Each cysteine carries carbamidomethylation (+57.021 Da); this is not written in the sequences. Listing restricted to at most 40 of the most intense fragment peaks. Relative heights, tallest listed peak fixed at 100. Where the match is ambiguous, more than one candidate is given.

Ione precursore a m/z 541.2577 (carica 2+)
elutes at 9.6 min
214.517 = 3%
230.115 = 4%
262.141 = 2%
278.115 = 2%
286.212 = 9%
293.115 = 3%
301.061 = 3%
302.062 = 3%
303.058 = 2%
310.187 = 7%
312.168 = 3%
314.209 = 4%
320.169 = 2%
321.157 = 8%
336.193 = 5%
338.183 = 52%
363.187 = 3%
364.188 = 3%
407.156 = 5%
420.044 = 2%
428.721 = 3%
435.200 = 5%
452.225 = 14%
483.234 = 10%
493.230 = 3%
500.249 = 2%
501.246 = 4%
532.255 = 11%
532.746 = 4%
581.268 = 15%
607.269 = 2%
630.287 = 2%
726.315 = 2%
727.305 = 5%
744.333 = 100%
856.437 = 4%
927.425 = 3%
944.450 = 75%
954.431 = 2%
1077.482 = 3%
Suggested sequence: HK(lac)YENYR, probability 90%
Mods: lactylation on K2
Chemical formula: C48H68N14O15
Calculated monoisotopic mass: 1080.4989 Da
Error: +1.8 ppm
Explained intensity: 87%
Cleavages seen: 5 of 6
Source protein: Zinc finger protein 644 (ZNF644, Q9H582)
Residues: 742-748
Neutral mass: 1080.501 Da
Order not shown by the fragments: Y6-R7
Interpreted peaks:
ion	m/z
y3	452.23
y4	581.27
y6	944.45
b2	338.18
b3	501.25
b4	630.29
b5	744.33
y3-NH3	435.20
y6-NH3	927.43
b2-H2O	320.17
b2-NH3	321.16
b3-H2O	483.23
b5-H2O	726.32
b5-NH3	727.31
a2	310.19
precursor-H2O++	532.26
precursor-NH3++	532.75
internal NY	278.12
internal YE	293.12
internal K(lac)Y-CO	336.19
internal K(lac)Y	364.19
internal YEN	407.16
internal K(lac)YE	493.23
internal K(lac)YEN	607.27

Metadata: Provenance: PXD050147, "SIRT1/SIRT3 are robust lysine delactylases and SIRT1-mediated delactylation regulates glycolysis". The sample was prepared from Homo sapiens. Sample details: strain: HepG2; material: cells; health: hepatoblastoma; genotype: SIRT1 knockout; extract: lysine lactylation peptide enrichment (pan anti-Kla). The peptides result from digestion with trypsin. The instrument in this experiment was Q Exactive HF; ions were fragmented by HCD.